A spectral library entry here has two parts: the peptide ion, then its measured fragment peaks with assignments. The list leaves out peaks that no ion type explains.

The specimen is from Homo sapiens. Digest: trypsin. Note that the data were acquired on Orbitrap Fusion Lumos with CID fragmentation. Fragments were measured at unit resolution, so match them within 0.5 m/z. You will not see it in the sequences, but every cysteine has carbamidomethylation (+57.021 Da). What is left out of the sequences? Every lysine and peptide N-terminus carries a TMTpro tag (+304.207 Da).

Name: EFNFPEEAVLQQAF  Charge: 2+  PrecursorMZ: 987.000
493.2 298 y4
606.2 324 y5
842.5 960 b4
843.5 454 b4 isotope
1131.6 501 y10
1367.7 999 b9
1480.7 416 b10
Estimated probability: 99%

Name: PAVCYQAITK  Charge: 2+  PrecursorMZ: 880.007
445.4 112 a2
451.4 344 y1
473.4 386 b2
544.4 91 a3
552.5 896 y2
572.5 657 b3
647.5 59 y3-H2O
665.4 372 y3
704.4 68 a4
732.4 298 b4
736.6 375 y4
737.4 48 y4 isotope
867.6 125 a5
871.2 734 p-H2O++
895.4 131 b5
1023.5 370 b6
1024.6 107 b6 isotope
1027.6 340 y6
1094.5 450 b7
1187.8 999 y7
1207.7 780 b8
1208.7 135 b8 isotope
1268.8 85 y8-H2O
1286.7 217 y8
1308.7 319 b9
1357.8 77 y9
Estimated probability: 99%

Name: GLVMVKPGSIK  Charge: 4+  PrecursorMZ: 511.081
403.3 773 y5++
413.2 729 y6+++ or b6+++
451.3 217 y1
452.3 57 y1 isotope
475.2 57 b2
490.1 121 y8+++
619.0 999 b6++
705.4 27 b4
805.4 146 y5
806.5 28 y5 isotope
Estimated probability: 99%